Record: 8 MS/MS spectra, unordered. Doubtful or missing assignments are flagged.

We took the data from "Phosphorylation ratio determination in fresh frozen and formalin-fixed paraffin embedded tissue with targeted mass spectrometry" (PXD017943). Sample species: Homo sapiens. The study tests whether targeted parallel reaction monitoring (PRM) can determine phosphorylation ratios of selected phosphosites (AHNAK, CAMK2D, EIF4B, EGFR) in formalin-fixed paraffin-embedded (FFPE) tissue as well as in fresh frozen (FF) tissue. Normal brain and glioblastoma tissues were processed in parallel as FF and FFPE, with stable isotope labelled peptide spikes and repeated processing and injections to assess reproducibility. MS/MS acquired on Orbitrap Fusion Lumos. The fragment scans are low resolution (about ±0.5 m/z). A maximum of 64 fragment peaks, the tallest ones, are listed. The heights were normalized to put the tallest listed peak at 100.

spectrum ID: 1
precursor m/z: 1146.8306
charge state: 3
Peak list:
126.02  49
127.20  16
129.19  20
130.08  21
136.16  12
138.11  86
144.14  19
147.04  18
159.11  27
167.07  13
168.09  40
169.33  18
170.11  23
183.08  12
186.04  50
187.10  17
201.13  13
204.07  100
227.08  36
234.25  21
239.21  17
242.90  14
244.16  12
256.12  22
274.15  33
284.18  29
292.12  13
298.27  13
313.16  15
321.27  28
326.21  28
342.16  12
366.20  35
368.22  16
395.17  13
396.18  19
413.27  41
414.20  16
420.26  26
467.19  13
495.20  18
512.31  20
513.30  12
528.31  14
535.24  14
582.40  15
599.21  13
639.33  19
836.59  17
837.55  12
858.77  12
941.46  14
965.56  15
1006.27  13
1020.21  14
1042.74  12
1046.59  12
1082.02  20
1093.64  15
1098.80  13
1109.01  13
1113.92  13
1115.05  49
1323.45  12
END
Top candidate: WPEVSPEDTQSLSLS(+79.97)EES(+79.97)PSKETSLDVSSK - 20%; else WPEVSPEDTQSLS(+79.97)LSEES(+79.97)PSKETSLDVSSK - 20%; else WPEVSPEDT(+79.97)QSLSLSEES(+79.97)PSKETSLDVSSK - 15%; else WPEVSPEDTQS(+79.97)LSLSEES(+79.97)PSKETSLDVSSK - 10%; else another sequence or form - 35%
Labelled peaks (best match): 129.19 (y1-H2O) | 147.04 (y1) | 159.11 (imm(W)) | 234.25 (y2) | 256.12 (a2) | 284.18 (b2) | 321.27 (y3) | 368.22 (y7++) | 395.17 (b3-H2O) | 413.27 (b3) | 414.20 (b3 13C) | 420.26 (y4) | 512.31 (b4) | 535.24 (y5) | 599.21 (b5) | 836.59 (y8) | 837.55 (y8 13C) | 965.56 (y9) | 1093.64 (y10)

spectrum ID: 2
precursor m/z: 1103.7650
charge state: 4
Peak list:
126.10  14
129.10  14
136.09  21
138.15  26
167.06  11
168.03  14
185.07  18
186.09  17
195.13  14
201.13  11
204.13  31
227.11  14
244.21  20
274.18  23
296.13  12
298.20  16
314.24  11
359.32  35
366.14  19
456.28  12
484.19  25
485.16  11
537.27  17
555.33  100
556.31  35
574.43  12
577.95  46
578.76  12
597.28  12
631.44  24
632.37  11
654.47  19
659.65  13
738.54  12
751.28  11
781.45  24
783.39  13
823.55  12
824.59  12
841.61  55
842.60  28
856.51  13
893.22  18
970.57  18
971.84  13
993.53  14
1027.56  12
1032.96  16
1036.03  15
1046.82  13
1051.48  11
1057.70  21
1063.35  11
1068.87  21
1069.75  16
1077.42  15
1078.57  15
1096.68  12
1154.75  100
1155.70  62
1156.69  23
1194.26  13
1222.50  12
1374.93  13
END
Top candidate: not identified

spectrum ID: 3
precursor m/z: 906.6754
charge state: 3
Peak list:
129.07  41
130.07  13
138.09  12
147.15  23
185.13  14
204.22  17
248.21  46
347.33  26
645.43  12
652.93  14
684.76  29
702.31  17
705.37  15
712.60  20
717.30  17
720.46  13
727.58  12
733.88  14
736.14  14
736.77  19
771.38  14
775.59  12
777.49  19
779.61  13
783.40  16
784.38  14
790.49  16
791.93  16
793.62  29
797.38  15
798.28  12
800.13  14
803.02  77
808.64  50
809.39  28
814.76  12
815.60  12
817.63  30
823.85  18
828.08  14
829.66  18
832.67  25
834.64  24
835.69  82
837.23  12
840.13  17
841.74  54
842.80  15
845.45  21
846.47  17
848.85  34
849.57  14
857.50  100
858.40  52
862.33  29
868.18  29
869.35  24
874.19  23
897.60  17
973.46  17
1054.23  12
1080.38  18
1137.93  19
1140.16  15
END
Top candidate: ETS(+79.97)VS(+79.97)KEDTDHEEKAS(+79.97)NEDVTK - 25%; else ET(+79.97)SVS(+79.97)KEDTDHEEKAS(+79.97)NEDVTK - 20%; else ET(+79.97)S(+79.97)VSKEDTDHEEKAS(+79.97)NEDVTK - 15%; else ETS(+79.97)VSKEDT(+79.97)DHEEKAS(+79.97)NEDVTK - 10%; else another sequence or form - 30%
Labelled peaks (best match): 129.07 (y1-H2O) | 147.15 (y1) | 248.21 (y2) | 347.33 (y3) | 705.37 (y6) | 733.88 (y12++) | 775.59 (b13-H3PO4++) | 841.74 (y14++) | 845.45 (y8-H3PO4) | 874.19 (precursor-H3PO4+++) | 973.46 (y9-H3PO4)

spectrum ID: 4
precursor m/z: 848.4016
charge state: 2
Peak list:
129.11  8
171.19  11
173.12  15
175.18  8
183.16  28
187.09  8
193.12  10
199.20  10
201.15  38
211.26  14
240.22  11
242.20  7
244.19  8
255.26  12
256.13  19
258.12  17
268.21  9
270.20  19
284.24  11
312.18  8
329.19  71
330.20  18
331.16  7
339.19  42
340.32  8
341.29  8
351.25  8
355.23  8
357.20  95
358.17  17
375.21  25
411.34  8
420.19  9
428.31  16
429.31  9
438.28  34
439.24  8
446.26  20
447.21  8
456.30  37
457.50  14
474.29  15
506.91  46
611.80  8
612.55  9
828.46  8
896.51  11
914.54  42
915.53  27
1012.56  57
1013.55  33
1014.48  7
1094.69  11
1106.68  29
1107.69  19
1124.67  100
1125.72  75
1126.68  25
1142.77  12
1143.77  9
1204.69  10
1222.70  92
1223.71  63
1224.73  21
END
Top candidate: VTSSVPLPSGSTSS(+79.97)PGR - 70%; else VTSSVPLPSGSTS(+79.97)SPGR - 15%; else VTSSVPLPSGST(+79.97)SSPGR - 5%
Labelled peaks (best match): 173.12 (a2) | 175.18 (y1) | 183.16 (b2-H2O) | 201.15 (b2) | 270.20 (b3-H2O) | 312.18 (y3-NH3) | 329.19 (y3) | 357.20 (b4-H2O) | 358.17 (b4-H2O 13C) | 375.21 (b4) | 446.26 (a5) | 456.30 (b5-H2O) | 457.50 (b5-H2O 13C) | 474.29 (b5) | 506.91 (y10++) | 611.80 (y12++) | 828.46 (y8) | 914.54 (y10-H3PO4) | 1012.56 (y10) | 1013.55 (y10 13C) | 1124.67 (y12-H3PO4) | 1204.69 (y12-H2O) | 1222.70 (y12)

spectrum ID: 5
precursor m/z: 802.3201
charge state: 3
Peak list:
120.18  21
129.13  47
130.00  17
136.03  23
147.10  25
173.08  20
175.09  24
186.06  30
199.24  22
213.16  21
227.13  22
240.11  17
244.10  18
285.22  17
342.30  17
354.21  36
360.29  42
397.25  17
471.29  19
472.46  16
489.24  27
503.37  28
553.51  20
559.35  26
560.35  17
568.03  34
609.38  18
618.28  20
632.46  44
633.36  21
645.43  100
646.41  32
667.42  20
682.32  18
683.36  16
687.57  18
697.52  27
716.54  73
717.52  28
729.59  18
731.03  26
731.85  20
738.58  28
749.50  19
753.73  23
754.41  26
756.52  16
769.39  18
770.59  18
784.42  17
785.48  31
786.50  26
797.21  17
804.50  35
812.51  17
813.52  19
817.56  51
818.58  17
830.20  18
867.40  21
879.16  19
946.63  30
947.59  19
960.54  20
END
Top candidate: SEHPESSLS(+79.97)S(+79.97)EEETAGVENVK - 70%; else SEHPESS(+79.97)LS(+79.97)SEEETAGVENVK - 10%; else SEHPESS(+79.97)LSS(+79.97)EEETAGVENVK - 5%; else another sequence or form - 15%
Labelled peaks (best match): 129.13 (y1-H2O) | 147.10 (y1) | 342.30 (y3-H2O) | 354.21 (b3) | 360.29 (y3) | 471.29 (y4-H2O) | 489.24 (y4) | 645.43 (y6) | 646.41 (y6 13C) | 667.42 (b6) | 716.54 (y7) | 717.52 (y7 13C) | 754.41 (b7) | 817.56 (y8) | 818.58 (y8 13C) | 867.40 (b8) | 946.63 (y9) | 947.59 (y9 13C)

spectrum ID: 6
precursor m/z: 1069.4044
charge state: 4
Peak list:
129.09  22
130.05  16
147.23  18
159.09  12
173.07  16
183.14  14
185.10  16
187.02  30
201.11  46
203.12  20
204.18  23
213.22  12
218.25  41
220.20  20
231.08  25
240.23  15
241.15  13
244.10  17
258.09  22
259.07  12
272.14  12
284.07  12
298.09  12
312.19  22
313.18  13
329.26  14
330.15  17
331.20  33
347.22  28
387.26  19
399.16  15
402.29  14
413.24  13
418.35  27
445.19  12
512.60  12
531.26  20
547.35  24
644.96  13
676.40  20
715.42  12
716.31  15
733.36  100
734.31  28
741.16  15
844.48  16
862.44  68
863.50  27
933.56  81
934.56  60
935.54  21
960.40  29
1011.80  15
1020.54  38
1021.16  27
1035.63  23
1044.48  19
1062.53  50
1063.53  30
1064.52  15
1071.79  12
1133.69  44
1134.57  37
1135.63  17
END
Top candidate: unidentified

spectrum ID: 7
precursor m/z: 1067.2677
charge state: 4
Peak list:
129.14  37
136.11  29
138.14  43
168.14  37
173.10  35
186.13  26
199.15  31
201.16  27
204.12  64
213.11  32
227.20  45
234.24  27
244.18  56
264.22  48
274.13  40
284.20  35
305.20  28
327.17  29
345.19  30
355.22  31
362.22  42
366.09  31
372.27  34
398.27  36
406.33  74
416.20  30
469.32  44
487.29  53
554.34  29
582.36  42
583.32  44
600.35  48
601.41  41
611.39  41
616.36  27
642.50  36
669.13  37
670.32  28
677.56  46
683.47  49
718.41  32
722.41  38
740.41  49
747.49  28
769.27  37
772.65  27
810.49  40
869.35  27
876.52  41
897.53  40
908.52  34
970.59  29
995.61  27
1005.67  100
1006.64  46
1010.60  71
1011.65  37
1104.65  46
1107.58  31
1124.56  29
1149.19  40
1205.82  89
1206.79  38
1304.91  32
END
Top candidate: unidentified

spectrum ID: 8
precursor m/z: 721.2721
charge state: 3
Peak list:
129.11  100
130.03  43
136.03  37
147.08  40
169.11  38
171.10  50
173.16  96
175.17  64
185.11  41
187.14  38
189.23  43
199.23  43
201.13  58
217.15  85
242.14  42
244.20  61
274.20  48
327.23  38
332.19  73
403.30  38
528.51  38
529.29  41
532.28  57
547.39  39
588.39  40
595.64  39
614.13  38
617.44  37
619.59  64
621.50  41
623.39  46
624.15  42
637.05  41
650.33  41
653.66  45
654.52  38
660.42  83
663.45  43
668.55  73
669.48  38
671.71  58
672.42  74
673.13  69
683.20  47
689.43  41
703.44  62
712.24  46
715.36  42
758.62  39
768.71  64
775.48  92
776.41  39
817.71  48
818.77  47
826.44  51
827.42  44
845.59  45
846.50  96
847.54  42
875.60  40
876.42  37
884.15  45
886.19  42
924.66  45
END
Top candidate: TDDVS(+79.97)EKT(+79.97)S(+79.97)LADQEEVR - 95%
Labelled peaks: 175.17 (y1) | 189.23 (a2) | 217.15 (b2) | 274.20 (y2) | 332.19 (b3) | 403.30 (y3) | 532.28 (y4) | 660.42 (y5) | 715.36 (precursor-H2O+++) | 775.48 (y6) | 776.41 (y6 13C) | 846.50 (y7) | 847.54 (y7 13C)